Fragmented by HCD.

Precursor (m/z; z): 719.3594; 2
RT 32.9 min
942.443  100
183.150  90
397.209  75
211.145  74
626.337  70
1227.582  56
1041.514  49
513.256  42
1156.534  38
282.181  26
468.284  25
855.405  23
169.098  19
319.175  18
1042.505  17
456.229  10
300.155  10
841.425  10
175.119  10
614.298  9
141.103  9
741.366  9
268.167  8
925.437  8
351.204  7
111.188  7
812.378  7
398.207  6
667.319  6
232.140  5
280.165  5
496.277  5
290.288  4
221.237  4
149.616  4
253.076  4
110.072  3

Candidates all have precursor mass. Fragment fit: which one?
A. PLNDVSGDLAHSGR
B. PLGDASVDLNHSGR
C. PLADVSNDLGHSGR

Choice C, PLADVSNDLGHSGR. Number of matched b and y ions: 7 for A, 8 for B and 18 for C.

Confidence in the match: 99%
Peak assignments: imm. H = 110.072; y1 = 175.119; a2 = 183.150; b2 = 211.145; y2 = 232.140; b3 = 282.181; LAD internal = 300.155; y3 = 319.175; b4 = 397.209; y4 = 456.229; a5 = 468.284; b5 = 496.277; y5 = 513.256; y12^2 = 614.298; y6 = 626.337; y7 = 741.366; b8 = 812.378; y8 = 855.405; y9 = 942.443; y10 = 1041.514; y11 = 1156.534; y12 = 1227.582